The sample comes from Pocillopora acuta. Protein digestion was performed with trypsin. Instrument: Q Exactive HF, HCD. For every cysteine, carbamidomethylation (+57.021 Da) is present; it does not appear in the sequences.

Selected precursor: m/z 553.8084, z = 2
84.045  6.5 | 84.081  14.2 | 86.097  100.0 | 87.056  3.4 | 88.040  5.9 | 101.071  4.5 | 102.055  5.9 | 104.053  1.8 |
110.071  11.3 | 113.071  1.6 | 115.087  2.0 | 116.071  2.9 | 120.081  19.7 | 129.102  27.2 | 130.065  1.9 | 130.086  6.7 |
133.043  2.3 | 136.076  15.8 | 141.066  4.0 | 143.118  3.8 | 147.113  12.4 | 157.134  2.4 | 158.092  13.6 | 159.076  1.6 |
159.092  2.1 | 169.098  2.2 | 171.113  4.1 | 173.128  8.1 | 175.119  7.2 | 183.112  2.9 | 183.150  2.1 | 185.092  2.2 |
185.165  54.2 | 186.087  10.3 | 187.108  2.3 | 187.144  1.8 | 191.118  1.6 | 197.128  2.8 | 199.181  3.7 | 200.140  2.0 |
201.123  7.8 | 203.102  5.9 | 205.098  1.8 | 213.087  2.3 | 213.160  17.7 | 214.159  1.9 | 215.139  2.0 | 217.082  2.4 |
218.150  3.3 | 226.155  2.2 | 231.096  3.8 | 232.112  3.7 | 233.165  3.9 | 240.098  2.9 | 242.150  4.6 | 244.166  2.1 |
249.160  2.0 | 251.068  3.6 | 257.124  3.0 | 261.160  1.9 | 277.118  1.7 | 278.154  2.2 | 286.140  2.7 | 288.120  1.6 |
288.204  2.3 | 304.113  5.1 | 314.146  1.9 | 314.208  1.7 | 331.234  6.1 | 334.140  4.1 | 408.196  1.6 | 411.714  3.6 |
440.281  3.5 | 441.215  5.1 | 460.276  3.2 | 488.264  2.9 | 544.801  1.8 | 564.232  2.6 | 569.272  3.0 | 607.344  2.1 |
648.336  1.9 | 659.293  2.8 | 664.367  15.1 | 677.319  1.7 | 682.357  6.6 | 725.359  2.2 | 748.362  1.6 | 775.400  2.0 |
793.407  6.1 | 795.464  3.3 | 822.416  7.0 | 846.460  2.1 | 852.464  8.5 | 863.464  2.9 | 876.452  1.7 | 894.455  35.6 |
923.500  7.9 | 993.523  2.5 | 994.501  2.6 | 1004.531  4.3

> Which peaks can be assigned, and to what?
147.113 = y1; 218.150 = y2; 331.234 = y3; 460.276 = y4; 607.344 = y5; 664.367 = y6; 793.407 = y7; 894.455 = y8; 993.523 = y9; 213.160 = b2; 314.208 = b3; 129.102 = y1-H2O; 130.086 = y1-NH3; 200.140 = y2-H2O; 201.123 = y2-NH3; 775.400 = y7-H2O; 876.452 = y8-H2O; 488.264 = y9-H2O^2; 185.165 = a2; 544.801 = precursor-H2O^2; 203.102 = internal TE-CO; 205.098 = internal GF; 213.087 = internal TE-H2O; 231.096 = internal TE; 277.118 = internal FE; 288.120 = internal TEG; 334.140 = internal EGF; 84.045 = imm. E-H2O; 84.081 = imm. K-NH3; 86.097 = imm. L/I; 102.055 = imm. E; 120.081 = imm. F

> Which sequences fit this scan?
1) LVTEGFELAK (99%)
Likely interfering peptide: NAAGIIQYMK (2+), giving 186.087 = b2; 257.124 = b3; 278.154 = y2; 314.146 = b4; 441.215 = y3; 569.272 = y4; 682.357 = y5; 852.464 = y7; 923.500 = y8